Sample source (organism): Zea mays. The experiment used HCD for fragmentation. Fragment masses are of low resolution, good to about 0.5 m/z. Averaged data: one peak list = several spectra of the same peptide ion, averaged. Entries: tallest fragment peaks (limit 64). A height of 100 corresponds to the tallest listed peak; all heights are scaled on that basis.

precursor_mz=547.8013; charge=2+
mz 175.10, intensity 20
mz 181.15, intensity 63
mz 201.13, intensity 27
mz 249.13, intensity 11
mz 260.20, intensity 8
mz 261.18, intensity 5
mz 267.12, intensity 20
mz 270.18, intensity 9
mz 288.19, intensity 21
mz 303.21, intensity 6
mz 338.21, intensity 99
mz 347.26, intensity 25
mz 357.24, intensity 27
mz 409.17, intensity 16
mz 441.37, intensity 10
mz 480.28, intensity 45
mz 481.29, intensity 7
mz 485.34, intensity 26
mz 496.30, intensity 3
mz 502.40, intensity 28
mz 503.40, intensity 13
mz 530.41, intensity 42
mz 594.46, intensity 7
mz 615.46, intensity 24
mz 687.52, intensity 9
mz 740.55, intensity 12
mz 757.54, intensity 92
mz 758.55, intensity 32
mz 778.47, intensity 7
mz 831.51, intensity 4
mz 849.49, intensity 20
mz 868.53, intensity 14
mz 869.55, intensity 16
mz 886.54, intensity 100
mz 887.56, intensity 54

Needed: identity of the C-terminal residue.
Lysine, symbol K.

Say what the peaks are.
* 502.40 = y4
* 615.46 = y5 +I
* 757.54 = y7 +AA
* 886.54 = y8 +E
* 338.21 = b3 +AHE
* 409.17 = b4 +A
* 480.28 = b5 +A
* 849.49 = b8 +IQQ
* 357.24 = y3-NH3
* 485.34 = y4-NH3
* 740.55 = y7-NH3
* 868.53 = y8-H2O
* 869.55 = y8-NH3
* 831.51 = b8-H2O
* 181.15 = a2
* 481.29 = b5 M+1
* 503.40 = y4 M+1
* 758.55 = y7 M+1
* 887.56 = y8 M+1

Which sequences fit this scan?
  AHEAAIQQVK: 0.99